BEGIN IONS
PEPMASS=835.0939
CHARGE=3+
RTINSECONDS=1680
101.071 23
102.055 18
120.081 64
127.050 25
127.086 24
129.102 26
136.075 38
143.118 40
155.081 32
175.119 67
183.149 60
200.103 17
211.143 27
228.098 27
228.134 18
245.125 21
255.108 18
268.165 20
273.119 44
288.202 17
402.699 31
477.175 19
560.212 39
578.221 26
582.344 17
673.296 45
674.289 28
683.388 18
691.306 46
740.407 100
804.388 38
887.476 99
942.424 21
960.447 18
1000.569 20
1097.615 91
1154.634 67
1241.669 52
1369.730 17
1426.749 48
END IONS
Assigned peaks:
ion	m/z
y1+ +R	175.119
y2+ +I	288.202
y4+ +FF	582.344
y5+ +T	683.388
y6+ +G	740.407
y7+ +F	887.476
y8+ +L	1000.569
y9+ +P	1097.615
y10+ +G	1154.634
y11+ +S	1241.669
y13+ +GA	1369.730
y14+ +G	1426.749
b2+ +[Carbamidomethyl]-NT	273.119
b4+ +GM[Oxidation]	477.175
b5+ +T	578.221
b6+ +L	691.306
b7+ +L	804.388
b2-H2O+	255.108
b5-H2O+	560.212
b6-H2O+	673.296
b6-NH3+	674.289
b9-H2O+	960.447
a2+	245.125
int(GP-CO)	127.086
int(GP)	155.081
int(PL-CO)	183.149
int(PL)	211.143
int(GPL)	268.165
immonium F	120.081
Candidate sequences: {"[Carbamidomethyl]-NTGM[Oxidation]TLLSSVGGASGPLFGTFFIR": 0.75, "none of these": 0.25}

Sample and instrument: Cleaved with trypsin. MS instrument: Q Exactive HF | fragmentation: HCD.